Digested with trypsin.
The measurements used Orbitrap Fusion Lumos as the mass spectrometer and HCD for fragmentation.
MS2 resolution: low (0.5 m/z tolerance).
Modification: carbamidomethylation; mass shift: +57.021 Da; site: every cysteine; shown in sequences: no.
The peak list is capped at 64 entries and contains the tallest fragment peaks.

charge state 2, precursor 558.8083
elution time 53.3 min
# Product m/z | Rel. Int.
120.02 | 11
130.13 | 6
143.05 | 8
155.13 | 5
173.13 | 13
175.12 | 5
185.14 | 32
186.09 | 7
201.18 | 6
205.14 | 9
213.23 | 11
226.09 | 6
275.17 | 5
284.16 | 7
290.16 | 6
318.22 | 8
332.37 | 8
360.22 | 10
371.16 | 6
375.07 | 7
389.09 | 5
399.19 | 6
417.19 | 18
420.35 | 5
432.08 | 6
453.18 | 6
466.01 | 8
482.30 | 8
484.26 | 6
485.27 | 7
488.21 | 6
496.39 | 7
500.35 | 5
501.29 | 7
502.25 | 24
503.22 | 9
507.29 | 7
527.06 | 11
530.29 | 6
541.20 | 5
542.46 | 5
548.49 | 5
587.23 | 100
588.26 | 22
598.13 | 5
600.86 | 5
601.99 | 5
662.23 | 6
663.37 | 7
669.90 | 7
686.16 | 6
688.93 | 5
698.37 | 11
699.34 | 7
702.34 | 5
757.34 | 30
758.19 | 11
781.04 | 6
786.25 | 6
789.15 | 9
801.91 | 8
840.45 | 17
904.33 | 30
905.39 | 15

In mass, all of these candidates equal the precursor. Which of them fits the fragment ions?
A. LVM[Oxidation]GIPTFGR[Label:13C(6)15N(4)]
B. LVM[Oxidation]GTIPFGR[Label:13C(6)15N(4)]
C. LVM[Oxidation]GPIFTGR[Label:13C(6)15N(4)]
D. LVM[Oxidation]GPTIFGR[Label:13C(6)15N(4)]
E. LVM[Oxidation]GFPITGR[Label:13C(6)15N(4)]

A: LVM[Oxidation]GIPTFGR[Label:13C(6)15N(4)]. Series b and y, matched ions: 11 for A, 9 for B, 8 for C, 9 for D and 8 for E.

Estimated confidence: confident
Marked peaks: 120.02 -> F immonium, 185.14 -> y(1) or a(2), 213.23 -> b(2), 332.37 -> a(3), 360.22 -> b(3), 371.16 -> y(3)-H2O, 399.19 -> b(4)-H2O, 417.19 -> b(4), 502.25 -> y(9) 2+ or a(5), 530.29 -> b(5), 587.23 -> y(5), 588.26 -> y(5) iso1, 757.34 -> y(7), 758.19 -> y(7) iso1, 904.33 -> y(8), 905.39 -> y(8) iso1